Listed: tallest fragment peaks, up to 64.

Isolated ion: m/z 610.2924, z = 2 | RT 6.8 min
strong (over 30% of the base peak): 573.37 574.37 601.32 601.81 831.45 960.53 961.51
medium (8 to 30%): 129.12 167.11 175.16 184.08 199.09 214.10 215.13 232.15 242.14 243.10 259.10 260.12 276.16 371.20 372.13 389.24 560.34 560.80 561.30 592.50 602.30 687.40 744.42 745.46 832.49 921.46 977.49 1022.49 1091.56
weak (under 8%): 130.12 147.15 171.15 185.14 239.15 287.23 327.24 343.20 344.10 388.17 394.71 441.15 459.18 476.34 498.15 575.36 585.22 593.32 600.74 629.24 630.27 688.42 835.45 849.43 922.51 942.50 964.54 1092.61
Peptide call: QMESGNPSITR
Match confidence: very high, 99%
Next best: nothing close
PTMs: none
Formula: C48H82N16O19S
Backbone bonds with an ion: 9 of 10
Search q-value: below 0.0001
Assigned peaks:
175.16: y_1+
276.16: y_2+
476.34: y_4+
573.37: y_5+
287.23: y_5++
687.40: y_6+
744.42: y_7+
831.45: y_8+
960.53: y_9+
1091.56: y_10+
260.12: b_2+
259.10: y_2-NH3+
942.50: y_9-H2O+
242.14: b_2-H2O+
243.10: b_2-NH3+
371.20: b_3-H2O+
372.13: b_3-NH3+
459.18: b_4-NH3+
629.24: b_6-H2O+
630.27: b_6-NH3+
232.15: a_2+
389.24: y_3+ or b_3+
601.32: parent-H2O++
574.37: y_5+ iso1
745.46: y_7+ iso1
832.49: y_8+ iso1
961.51: y_9+ iso1
1092.61: y_10+ iso1

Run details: organism=Nitrosopumilus maritimus SCM1. The digest was prepared with trypsin. The mass spectrometer used for acquisition was Orbitrap Fusion. Expect fragment mass errors of up to 0.5 m/z.